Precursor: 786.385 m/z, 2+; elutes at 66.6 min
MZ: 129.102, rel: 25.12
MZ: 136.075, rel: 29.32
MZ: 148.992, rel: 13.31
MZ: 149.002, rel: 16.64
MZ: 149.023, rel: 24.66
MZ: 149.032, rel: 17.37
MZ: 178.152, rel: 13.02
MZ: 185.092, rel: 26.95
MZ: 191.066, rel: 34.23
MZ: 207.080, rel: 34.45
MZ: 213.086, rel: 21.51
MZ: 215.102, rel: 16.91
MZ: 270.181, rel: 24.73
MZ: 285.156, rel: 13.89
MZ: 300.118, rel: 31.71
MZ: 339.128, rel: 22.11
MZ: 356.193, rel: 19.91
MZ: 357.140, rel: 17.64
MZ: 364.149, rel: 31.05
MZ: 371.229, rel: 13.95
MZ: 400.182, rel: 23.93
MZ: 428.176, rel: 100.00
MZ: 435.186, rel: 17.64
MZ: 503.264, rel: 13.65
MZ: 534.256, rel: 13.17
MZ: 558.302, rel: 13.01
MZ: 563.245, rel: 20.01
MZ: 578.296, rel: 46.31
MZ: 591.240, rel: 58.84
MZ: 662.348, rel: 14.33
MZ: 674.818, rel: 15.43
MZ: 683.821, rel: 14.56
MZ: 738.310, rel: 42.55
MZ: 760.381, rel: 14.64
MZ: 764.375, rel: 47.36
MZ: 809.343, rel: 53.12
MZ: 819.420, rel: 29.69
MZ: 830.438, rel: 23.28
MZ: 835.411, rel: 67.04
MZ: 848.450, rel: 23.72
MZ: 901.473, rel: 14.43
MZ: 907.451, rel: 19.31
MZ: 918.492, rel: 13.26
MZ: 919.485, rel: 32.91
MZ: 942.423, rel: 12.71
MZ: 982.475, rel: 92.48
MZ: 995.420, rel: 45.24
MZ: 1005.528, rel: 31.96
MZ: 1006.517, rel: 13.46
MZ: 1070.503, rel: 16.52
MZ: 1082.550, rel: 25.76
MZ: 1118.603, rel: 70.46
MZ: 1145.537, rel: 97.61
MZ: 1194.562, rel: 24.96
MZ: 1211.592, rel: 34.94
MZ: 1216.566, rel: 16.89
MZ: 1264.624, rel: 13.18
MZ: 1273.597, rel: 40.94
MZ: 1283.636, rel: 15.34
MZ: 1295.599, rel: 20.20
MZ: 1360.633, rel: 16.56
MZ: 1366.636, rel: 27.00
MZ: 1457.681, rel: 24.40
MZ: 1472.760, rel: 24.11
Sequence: GVITQYSVAYEAVDG
How sure: 0.99
Lower-ranked matches: none
Modified residues: none | Explained intensity: 18% | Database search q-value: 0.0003 | Species: Bos taurus | Precursor neutral mass: 1570.755 Da | Residues whose order the peaks leave open: G1-I3, Q5-Y6, S7-V8, A12-V13, D14-G15
Matched peaks: 129.102: a(2)+, 136.075: Y immonium, 191.066: y(2)+, 270.181: b(3)+, 371.229: b(4)+, 662.348: b(6)+, 830.438: b(8)-H2O+, 848.450: b(8)+, 901.473: b(9)-H2O+, 919.485: b(9)+, 1082.550: b(10)+, 1194.562: b(11)-NH3+, 1211.592: b(11)+, 1264.624: b(12)-H2O+
Apparently also in the isolation window: DPSGAYFAWKATAMG, 2+, precursor 786.86. Ions: 207.080: y(2)+, 213.086: b(2)+, 300.118: b(3)+, 357.140: b(4)+, 428.176: b(5)+, 578.296: y(6)+, 591.240: b(6)+, 738.310: b(7)+, 764.375: y(7)+, 809.343: b(8)+, 835.411: y(8)+, 982.475: y(9)+, 995.420: b(9)+, 1145.537: y(10)+, 1273.597: y(12)+, 1295.599: b(12)+, 1360.633: y(13)+, 1366.636: b(13)+, 1457.681: y(14)+

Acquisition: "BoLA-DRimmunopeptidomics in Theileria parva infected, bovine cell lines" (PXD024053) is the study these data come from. Sample from Bos taurus. The peptides were not produced by a protease digestion step.